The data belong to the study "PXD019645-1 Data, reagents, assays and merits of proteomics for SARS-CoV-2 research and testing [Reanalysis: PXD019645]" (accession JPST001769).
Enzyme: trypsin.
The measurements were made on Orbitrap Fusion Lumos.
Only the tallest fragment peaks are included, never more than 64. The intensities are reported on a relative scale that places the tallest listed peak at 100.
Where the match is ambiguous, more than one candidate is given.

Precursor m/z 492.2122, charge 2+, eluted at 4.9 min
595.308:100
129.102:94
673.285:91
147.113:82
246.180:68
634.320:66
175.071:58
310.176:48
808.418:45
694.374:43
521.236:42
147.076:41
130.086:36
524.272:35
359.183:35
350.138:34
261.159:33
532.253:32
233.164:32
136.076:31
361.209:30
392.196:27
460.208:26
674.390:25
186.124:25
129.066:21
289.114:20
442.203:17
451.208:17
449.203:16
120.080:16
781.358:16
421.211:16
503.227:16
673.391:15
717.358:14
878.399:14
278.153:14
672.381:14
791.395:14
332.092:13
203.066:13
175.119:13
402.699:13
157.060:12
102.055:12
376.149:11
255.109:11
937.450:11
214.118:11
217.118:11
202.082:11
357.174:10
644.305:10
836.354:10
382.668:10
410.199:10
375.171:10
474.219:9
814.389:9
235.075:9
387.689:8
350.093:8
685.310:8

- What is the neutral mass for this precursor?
  Neutral mass = 2 × (m/z − 1.00728) = 982.410 Da.

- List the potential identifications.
  DSM[+15.9949]IENMK (0.99)

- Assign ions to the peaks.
  - immonium E, 102.055
- y1-H2O, 129.102
- y1-NH3, 130.086
- y1, 147.113
- a2, 175.071
- b2, 203.066
- y2, 278.153
- b3-H2O, 332.092
- internal-IEN, 357.174
- y3-NH3, 375.171
- y6-NH3²⁺, 382.668
- y3, 392.196
- y4-H2O, 503.227
- y4, 521.236
- y5, 634.320
- y6-CH4SO, 717.358
- y6, 781.358

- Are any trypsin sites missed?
  Zero.

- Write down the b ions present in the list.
  b2.

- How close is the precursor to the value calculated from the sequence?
  Theoretical m/z = 492.2123, thus error = -0.1 ppm.